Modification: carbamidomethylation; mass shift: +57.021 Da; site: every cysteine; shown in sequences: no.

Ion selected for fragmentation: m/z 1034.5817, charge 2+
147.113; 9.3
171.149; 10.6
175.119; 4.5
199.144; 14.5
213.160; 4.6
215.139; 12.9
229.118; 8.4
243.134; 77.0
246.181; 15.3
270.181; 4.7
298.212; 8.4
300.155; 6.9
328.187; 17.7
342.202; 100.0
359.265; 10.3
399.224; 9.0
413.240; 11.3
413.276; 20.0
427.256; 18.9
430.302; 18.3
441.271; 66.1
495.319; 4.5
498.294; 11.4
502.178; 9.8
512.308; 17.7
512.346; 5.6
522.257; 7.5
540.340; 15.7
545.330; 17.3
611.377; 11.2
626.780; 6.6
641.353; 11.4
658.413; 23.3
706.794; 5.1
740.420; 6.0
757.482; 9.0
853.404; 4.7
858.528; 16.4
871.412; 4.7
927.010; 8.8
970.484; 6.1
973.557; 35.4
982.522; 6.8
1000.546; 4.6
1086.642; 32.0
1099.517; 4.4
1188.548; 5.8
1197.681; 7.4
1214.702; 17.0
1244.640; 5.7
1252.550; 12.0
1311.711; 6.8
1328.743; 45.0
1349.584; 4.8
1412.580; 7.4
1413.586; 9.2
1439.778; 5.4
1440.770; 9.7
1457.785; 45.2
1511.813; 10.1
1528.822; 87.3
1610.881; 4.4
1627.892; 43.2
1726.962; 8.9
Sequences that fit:
- IEVVVAENQLDTVLDAIVK: 99%
Chemical formula: C92H158N22O31
Theoretical neutral mass: 2067.1463 Da
Matched intensity: 84%
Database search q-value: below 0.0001
From protein: Nitrogen regulatory protein PII (glnK, Q0KDM3)
Protein positions: 61-79
Protein's organism: Cupriavidus necator
Residues the ladder does not order: I1-E2
Marked peaks:
  342.202 b3
  1528.822 y14
  243.134 b2
  441.271 b4
  1457.785 y13
  1328.743 y12
  1627.892 y15
  973.557 y9
  1086.642 y10
  658.413 y6
  413.276 y4-NH3
  427.256 EVVV internal
  430.302 y4
  328.187 EVV internal
  545.330 y5
  1214.702 y11
  858.528 y8
  540.340 b5
  246.181 y2
  199.144 VV internal
  215.139 a2
  413.240 LDAI internal
  611.377 b6
  171.149 VV-CO internal
  359.265 y3
  1440.770 y13-NH3
  147.113 y1
  757.482 y7
  399.224 VVAE internal
  1726.962 y16
  229.118 EV internal
  298.212 VVV internal
  1197.681 y11-NH3
  300.155 VAE internal
  982.522 b9
  1311.711 y12-NH3
  740.420 b7
  512.346 a5
  1439.778 y13-H2O
  270.181 VVA internal
  213.160 VL internal

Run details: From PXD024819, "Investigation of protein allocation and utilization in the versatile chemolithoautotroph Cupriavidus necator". The sample was taken from Cupriavidus necator H16. Recorded for this sample: strain: H16 (DSM 428); genome: GCA_000009285.2; material: whole cells; setting: chemostat steady state; medium: minimal medium, ammonium limitation (fructose carbon source); dilution rate: 0.20 per hour. The enzyme used for digestion was trypsin. Instrument: Q Exactive HF (fragmentation by HCD).